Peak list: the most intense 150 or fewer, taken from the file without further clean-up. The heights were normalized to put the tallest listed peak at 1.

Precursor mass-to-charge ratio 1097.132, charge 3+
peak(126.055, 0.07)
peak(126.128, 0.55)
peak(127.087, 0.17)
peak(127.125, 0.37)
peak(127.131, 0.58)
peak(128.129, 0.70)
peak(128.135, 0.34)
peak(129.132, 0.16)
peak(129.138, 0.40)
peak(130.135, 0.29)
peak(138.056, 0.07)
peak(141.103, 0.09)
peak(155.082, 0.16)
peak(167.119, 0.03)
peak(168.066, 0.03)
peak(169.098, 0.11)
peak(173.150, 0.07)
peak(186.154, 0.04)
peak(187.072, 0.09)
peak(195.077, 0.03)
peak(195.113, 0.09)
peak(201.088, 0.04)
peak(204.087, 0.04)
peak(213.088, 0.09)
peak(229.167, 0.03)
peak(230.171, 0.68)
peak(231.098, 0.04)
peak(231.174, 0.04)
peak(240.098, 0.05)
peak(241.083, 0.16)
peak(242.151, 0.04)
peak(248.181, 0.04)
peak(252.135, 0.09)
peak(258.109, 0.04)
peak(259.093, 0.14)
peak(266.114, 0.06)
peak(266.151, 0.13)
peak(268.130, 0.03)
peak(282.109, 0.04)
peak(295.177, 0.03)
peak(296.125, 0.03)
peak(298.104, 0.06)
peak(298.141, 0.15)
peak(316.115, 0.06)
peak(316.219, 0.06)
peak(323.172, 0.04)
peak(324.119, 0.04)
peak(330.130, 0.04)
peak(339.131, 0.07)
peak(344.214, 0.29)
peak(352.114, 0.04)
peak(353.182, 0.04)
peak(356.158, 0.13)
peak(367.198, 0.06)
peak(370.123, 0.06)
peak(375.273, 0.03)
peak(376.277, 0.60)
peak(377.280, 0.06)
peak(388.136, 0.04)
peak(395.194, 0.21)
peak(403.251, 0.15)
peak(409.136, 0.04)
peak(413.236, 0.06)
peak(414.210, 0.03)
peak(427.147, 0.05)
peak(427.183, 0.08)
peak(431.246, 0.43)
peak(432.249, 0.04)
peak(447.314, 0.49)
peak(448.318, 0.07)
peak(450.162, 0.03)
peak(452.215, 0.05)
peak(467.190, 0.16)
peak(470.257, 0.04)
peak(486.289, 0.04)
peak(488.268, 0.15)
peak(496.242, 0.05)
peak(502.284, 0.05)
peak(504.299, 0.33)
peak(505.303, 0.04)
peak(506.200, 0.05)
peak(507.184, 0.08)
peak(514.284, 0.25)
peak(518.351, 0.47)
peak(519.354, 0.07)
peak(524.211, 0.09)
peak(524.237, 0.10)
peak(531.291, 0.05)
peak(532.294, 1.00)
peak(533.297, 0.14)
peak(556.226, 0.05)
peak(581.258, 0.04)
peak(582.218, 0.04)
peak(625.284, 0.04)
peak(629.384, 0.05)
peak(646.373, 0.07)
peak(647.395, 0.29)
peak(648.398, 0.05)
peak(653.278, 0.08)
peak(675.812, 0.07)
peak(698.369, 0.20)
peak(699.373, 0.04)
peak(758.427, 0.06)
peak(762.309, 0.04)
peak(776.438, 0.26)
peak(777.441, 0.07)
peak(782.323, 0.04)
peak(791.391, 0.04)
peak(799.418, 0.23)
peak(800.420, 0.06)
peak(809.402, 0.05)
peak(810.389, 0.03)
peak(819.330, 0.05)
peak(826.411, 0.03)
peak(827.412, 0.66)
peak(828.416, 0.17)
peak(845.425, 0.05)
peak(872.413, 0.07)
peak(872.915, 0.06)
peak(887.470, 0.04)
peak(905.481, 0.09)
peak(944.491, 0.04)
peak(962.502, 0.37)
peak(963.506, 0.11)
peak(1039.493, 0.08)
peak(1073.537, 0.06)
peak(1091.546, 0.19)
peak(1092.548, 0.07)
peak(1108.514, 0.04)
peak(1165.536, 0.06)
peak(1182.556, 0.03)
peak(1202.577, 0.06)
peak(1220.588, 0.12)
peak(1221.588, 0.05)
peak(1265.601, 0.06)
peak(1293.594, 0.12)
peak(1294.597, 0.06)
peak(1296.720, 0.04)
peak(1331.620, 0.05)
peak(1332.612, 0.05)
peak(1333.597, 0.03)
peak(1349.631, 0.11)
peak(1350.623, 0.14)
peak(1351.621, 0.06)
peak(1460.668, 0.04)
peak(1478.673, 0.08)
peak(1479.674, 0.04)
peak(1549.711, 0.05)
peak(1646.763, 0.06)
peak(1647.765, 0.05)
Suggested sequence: [TMT6plex]-NSTPS[Phospho]EPDS[Phospho]GQGPPAEEEEGEEEAAK[TMT6plex]
Chance of being right: 0.95
Could also be: nothing close
Modifications: a TMT 6/10/11-plex tag on the N-terminus, phosphorylation on S5, phosphorylation on S9 and a TMT 6/10/11-plex tag on K26
Monoisotopic mass: 3288.3638 Da
Share of listed intensity explained: 81%
Neutral mass: 3288.374 Da
Marked peaks:
376.277	y(1)
447.314	y(2)
518.351	y(3)
647.395	y(4)
776.438	y(5)
905.481	y(6)
962.502	y(7)
1091.546	y(8)
1220.588	y(9)
1349.631	y(10)
1478.673	y(11)
1549.711	y(12)
1646.763	y(13)
872.413	y(14) 2+
344.214	b(1)
431.246	b(2)
532.294	b(3)
629.384	y(4)-H2O
758.427	y(5)-H2O
887.470	y(6)-H2O
944.491	y(7)-H2O
1073.537	y(8)-H2O
1202.577	y(9)-H2O
1331.620	y(10)-H2O
1332.612	y(10)-NH3
1460.668	y(11)-H2O
413.236	b(2)-H2O
514.284	b(3)-H2O
698.369	b(5)-H3PO4
827.412	b(6)-H3PO4
1039.493	b(8)-H3PO4
316.219	a(1)
403.251	a(2)
504.299	a(3)
127.087	int GP-CO
141.103	int PA-CO
155.082	int GP
167.119	int PP-CO
169.098	int PA
187.072	int EG
195.113	int PP
201.088	int AE
213.088	int PD
231.098	int EE-CO
241.083	int EE-H2O
252.135	int GPP
259.093	int EE
266.151	int PPA
298.104	int EEG-H2O
298.141	int PAE
316.115	int EEG
323.172	int GPPA
330.130	int AEE
370.123	int EEE-H2O
388.136	int EEE
395.194	int PPAE
427.183	int PAEE
524.237	int PPAEE
556.226	int PAEEE
653.278	int PPAEEE
230.171	whole tag
126.128	reporter
127.125	reporter
127.131	reporter
128.129	reporter
128.135	reporter
129.132	reporter
129.138	reporter
130.135	reporter
231.174	whole tag iso1
377.280	y(1) iso1
432.249	b(2) iso1
448.318	y(2) iso1
505.303	a(3) iso1
519.354	y(3) iso1
533.297	b(3) iso1
648.398	y(4) iso1
699.373	b(5)-H3PO4 iso1
777.441	y(5) iso1
828.416	b(6)-H3PO4 iso1
872.915	y(14) 2+ iso1
963.506	y(7) iso1
1092.548	y(8) iso1
1221.588	y(9) iso1
1333.597	y(10)-NH3 iso1
1350.623	y(10) iso1
1351.621	y(10) iso2
1479.674	y(11) iso1
1647.765	y(13) iso1

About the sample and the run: Sample from Mus musculus. Conditions of this sample: strain: C57BL/6J; material: pancreatic islets.